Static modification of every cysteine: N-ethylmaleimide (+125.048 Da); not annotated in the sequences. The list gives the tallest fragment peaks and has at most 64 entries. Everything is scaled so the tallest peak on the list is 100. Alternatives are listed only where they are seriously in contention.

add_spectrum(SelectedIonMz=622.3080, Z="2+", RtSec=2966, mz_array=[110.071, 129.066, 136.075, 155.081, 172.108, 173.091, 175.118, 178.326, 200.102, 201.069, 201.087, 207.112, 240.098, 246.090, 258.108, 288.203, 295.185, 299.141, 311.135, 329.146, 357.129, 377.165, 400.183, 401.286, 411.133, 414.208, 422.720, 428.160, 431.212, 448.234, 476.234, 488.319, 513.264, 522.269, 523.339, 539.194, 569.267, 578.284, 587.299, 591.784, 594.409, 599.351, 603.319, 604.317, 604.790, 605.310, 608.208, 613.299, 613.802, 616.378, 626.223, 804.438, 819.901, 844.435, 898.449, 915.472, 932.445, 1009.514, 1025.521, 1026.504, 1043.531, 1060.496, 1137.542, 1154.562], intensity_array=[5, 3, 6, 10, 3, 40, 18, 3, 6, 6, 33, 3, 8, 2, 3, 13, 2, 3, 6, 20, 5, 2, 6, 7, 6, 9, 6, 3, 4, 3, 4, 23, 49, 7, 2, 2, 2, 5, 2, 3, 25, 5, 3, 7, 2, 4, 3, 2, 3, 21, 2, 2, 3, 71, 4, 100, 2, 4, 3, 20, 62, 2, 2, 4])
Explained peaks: y1 at 175.12; y2 at 288.20; y3 at 401.29; y4 at 488.32; y5 at 616.38; y6 at 844.44; y6++ at 422.72; y7 at 915.47; y8 at 1043.53; y8++ at 522.27; b2 at 201.09; b3 at 329.15; b4 at 400.18; y5-NH3 at 599.35; y6-NH3++ at 414.21; y7-NH3 at 898.45; y8-H2O at 1025.52; y8-NH3 at 1026.50; y8-H2O++ at 513.26; y9-H2O at 1154.56; b3-H2O at 311.14; a2 at 173.09; parent-H2O++ at 613.30; int(QA-CO) at 172.11; int(QA) at 200.10; int(EQ-H2O) at 240.10; int(EQ) at 258.11; int(QAC) at 428.16
What it could be:
1. AEQACQSLLR, probability 0.99
Formula: C51H86N16O18S
Calculated monoisotopic mass: 1242.6027 Da
Precursor error: -1.0 ppm
Matched intensity: 79%
Cleavages seen: 8 of 9
Observed mass: 1242.601 Da
Order not fixed by the main ion series: A1-E2

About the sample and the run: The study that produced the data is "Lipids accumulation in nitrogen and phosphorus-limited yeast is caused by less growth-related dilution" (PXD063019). Species listed for the study: Yarrowia lipolytica and Rhodotorula toruloides. Conditions of this sample: strain: IFO0880; material: cells; method: label-free data-dependent acquisition, Orbitrap Fusion Lumos. Digestion enzyme: trypsin. The method of fragmentation was HCD.